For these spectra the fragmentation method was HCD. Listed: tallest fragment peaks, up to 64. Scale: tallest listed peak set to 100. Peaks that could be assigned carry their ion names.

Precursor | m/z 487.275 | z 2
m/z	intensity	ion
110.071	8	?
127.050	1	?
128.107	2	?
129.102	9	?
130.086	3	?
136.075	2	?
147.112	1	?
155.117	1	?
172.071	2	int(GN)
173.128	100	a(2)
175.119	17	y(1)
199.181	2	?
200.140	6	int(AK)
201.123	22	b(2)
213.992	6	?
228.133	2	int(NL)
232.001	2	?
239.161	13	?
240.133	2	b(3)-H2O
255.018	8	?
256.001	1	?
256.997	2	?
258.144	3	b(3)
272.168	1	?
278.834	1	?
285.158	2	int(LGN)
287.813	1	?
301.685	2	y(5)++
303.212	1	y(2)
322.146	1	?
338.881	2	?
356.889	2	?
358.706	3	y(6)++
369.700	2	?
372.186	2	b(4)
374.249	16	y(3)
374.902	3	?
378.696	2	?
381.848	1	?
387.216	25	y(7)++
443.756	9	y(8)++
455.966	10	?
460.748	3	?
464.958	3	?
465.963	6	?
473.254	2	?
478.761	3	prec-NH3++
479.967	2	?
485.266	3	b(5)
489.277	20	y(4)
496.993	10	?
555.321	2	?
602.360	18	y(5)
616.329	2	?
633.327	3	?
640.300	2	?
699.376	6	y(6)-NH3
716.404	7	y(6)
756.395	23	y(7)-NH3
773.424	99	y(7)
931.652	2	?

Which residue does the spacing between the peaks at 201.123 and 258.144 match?
The gap amounts to 57.021; the matching residue is glycine (G) at residue mass 57.021.

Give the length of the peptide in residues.
Length: 9 residues.

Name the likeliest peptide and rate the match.
SLGNLDAKR
Confidence: 99%

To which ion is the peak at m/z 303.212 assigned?
The peak at m/z 303.212 belongs to y(2), i.e. the last 2 residues (KR), charge 1+.

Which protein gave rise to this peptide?
GDP-mannose 4,6 dehydratase (GMDS, O60547), residues 239 to 247.